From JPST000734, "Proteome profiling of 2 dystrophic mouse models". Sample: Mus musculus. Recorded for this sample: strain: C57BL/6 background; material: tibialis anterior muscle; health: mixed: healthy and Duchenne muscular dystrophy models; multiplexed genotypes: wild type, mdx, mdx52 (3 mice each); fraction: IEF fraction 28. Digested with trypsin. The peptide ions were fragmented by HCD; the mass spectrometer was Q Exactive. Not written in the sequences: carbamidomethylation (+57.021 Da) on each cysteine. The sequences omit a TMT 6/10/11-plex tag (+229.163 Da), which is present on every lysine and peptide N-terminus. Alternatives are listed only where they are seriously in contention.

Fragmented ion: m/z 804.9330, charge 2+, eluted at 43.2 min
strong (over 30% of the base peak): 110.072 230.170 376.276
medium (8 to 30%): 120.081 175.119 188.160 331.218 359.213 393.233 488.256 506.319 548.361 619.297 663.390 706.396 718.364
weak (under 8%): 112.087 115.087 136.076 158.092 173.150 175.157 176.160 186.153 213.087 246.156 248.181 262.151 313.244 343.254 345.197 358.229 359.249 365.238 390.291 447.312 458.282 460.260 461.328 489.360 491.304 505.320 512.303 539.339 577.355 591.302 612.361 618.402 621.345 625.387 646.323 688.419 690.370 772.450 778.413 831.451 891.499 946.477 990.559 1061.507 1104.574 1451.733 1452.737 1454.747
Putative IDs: none found
Observed mass: 1607.851 Da